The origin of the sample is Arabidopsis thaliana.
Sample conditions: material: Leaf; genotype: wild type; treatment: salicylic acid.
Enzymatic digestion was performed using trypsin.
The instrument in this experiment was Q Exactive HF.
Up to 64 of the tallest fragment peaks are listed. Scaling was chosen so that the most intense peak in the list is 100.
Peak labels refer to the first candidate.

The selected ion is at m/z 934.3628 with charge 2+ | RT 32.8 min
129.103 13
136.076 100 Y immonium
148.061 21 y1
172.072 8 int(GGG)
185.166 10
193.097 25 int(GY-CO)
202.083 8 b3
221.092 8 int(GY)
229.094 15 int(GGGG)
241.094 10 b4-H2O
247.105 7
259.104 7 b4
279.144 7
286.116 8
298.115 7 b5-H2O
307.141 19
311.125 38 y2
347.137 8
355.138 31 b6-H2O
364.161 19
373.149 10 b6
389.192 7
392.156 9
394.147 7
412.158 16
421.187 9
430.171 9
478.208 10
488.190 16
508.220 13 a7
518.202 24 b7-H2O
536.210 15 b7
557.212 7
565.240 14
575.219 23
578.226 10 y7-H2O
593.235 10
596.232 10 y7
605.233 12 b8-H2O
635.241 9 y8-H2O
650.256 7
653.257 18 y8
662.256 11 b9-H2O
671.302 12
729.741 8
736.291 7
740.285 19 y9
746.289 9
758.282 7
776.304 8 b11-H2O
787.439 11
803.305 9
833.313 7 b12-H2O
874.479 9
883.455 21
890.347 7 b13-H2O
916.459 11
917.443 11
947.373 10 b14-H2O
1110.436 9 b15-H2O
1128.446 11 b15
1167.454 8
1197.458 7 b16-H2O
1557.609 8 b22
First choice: SGGGGGYSGGGGGGYSGGGGGGYE (fairly confident)
Modifications: none
Chemical formula: C75H102N24O33
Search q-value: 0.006
Protein: Glycine-rich RNA-binding protein 8 (RBG8, Q03251)
Residues: 103-126
Measured neutral mass: 1866.711 Da
Cleavage: one end was not made by the enzyme
Order not shown by the fragments: S1-G3, S8-Y15